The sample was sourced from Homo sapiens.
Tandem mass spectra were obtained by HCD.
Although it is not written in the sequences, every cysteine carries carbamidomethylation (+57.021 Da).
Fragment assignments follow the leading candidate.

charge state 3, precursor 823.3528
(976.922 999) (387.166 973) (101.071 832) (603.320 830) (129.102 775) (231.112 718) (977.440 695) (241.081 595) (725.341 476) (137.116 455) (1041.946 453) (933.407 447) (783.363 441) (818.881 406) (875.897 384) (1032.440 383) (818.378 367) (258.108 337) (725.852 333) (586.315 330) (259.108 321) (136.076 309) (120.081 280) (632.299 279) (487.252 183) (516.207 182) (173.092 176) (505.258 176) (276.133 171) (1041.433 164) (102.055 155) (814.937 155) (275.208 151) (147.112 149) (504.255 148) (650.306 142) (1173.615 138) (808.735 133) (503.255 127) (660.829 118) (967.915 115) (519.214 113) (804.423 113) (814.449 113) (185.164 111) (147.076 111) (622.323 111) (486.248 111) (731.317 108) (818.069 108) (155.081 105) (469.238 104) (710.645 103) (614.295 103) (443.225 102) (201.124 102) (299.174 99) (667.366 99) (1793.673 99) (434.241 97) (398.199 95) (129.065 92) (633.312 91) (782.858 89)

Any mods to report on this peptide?
Yes, the peptide has cyclisation to pyroglutamate on the N-terminus.

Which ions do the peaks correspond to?
101.071: imm. Q | 102.055: imm. E | 120.081: imm. F | 129.102: y1-18 | 136.076: imm. Y | 147.112: y1 | 155.081: int GP | 231.112: a2 | 258.108: int QE | 259.108: b2 | 275.208: y2 | 276.133: int FQ | 387.166: b3 | 516.207: b4 | 603.320: y11(2+) | 660.829: y12(2+) | 725.341: y13(2+) | 782.858: y14(2+) | 818.378: y15(2+) | 818.881: y15(2+) iso1 | 875.897: y16(2+) | 933.407: y17(2+) | 967.915: y18-18(2+) | 976.922: y18(2+) | 1032.440: y19-18(2+) | 1041.433: y19(2+)

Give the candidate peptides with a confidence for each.
- (pyro)-QFQESDDADEDYGRDSGPPTKK	99%

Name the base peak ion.
m/z 976.922 represents y18(2+), namely the last 18 residues (SDDADEDYGRDSGPPTKK), charge 2+.

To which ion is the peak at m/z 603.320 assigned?
Peak at m/z 603.320, assigned y11(2+): the last 11 residues (YGRDSGPPTKK), charge 2+.

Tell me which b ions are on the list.
b2, b3 and b4.